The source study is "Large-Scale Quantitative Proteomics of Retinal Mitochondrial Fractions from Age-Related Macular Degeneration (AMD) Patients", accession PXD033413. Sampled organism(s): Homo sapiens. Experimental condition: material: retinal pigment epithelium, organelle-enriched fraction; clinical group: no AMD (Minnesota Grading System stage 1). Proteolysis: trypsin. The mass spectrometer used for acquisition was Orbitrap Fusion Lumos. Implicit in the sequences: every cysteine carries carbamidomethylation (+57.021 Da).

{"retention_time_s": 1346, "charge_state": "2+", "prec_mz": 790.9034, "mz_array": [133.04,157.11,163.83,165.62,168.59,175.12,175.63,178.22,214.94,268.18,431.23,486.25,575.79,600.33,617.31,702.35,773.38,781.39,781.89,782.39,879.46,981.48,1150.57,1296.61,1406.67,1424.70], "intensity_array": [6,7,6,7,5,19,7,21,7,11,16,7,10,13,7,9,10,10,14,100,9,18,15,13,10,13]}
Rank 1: RKWEAAHAAEQQR
Confidence: firm
Mods: none
Formula: C67H105N25O20
Theoretical neutral mass: 1579.7968 Da
Precursor mass error: -2.9 ppm
Explained intensity: 75%
Bond coverage: 6 of 12
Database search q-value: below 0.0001
Source protein: Isoform 2 of HLA class I histocompatibility antigen, A alpha chain (HLA-A, P04439-2)
Protein's organism: Homo sapiens
Precursor neutral mass: 1579.792 Da
Interpreted peaks: 175.12 -> y1, 431.23 -> y3, 702.35 -> y6, 981.48 -> y9, 1296.61 -> y11, 1424.70 -> y12, 600.33 -> b4, 879.46 -> b7, 1150.57 -> b10, 575.79 -> b10++, 1406.67 -> b12, 157.11 -> y1-H2O, 268.18 -> b2-NH3, 781.89 -> prec-H2O++, 782.39 -> prec-NH3++